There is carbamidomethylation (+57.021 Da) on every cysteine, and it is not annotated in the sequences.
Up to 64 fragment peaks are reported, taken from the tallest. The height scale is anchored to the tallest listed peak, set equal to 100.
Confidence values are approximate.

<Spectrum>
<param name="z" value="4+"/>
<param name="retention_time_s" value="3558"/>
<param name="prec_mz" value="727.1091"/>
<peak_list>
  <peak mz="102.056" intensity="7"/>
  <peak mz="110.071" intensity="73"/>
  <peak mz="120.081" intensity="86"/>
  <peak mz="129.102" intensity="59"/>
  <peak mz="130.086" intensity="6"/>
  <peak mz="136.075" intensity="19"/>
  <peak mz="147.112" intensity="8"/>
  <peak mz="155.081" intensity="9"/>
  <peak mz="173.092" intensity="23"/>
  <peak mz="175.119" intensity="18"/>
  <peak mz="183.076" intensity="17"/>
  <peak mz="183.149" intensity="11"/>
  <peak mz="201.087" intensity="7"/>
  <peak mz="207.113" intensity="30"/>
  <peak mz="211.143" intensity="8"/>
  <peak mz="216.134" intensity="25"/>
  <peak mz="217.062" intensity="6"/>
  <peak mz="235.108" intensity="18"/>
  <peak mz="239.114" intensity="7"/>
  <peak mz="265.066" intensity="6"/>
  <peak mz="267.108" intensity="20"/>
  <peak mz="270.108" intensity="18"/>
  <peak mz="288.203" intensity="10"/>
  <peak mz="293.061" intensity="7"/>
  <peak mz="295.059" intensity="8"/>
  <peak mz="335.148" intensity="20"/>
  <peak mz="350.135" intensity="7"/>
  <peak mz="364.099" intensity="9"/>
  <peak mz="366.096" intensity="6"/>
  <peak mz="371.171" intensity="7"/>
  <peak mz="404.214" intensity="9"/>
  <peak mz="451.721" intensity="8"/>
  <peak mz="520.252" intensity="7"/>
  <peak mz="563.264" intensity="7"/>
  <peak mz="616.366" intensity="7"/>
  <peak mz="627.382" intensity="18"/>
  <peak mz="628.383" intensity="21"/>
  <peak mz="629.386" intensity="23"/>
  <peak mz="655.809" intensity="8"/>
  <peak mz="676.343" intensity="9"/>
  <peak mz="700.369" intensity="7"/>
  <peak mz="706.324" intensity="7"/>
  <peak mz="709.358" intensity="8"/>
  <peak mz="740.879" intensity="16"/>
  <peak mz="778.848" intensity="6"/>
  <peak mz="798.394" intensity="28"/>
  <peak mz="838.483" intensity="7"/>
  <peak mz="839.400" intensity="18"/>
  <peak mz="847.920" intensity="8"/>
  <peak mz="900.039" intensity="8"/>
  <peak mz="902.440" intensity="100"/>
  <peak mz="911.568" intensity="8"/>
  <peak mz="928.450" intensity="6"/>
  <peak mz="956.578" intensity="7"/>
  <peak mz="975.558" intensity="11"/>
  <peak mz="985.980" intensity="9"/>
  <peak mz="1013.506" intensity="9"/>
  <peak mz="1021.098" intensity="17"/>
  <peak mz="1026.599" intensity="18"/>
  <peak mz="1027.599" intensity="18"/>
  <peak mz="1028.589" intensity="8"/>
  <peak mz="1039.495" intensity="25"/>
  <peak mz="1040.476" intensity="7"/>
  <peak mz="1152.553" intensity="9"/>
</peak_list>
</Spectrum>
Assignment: EASFDGISKFEVN(deam)NTILHPEIVECR
ID confidence: 90%
Alternative assignments: EASFDGISKFEVNN(deam)TILHPEIVECR (prob. 5%)
The doubt is over which residue is modified.
Modifications: deamidation on N13; Monoisotopic mass: 2904.3964 Da; Bond coverage: 11 of 24; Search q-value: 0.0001; Taxon: Homo sapiens; Observed mass: 2904.407 Da; Residues the ladder does not order: E1-A2, S3-K9, F10-E11, N14-L17, P19-E20, V22-E23
What each peak is for the leading candidate: 175.119 (y1 +R), 335.148 (y2 +C), 563.264 (y4 +VE), 676.343 (y5 +I), 902.440 (y7 +PE), 451.721 (y7(2+)), 1039.495 (y8 +H), 520.252 (y8(2+)), 740.879 (y12(2+)), 798.394 (y13(2+) +N(deam)), 847.920 (y14(2+) +V), 985.980 (y16(2+) +FE), 201.087 (b2 +EA), 655.809 (b12(2+)), 183.076 (b2-H2O), 270.108 (b3-H2O), 102.056 (a1), 173.092 (a2), 207.113 (int SF-CO), 216.134 (int SK), 235.108 (int SF), 350.135 (int SFD), 110.071 (imm H), 120.081 (imm F)

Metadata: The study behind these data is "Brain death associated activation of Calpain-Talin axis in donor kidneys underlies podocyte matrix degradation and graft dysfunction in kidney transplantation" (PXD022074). Sample origin: Homo sapiens. The study asks whether proteolytic degradation of podocyte cytoskeletal proteins in kidneys donated after brain death relates to post-transplant graft dysfunction. Pooled donor kidney biopsies from suboptimal and good outcome groups were separated by SDS-PAGE, and gel lanes were cut into slices for protein topography and migration analysis (PROTOMAP). Each pool was run in two aliquot lanes. Experimental condition: run type: fraction series; material: kidney cortex biopsy, pooled; fraction: gel slice 13. The proteins were cleaved with trypsin. The instrument used was Q Exactive HF.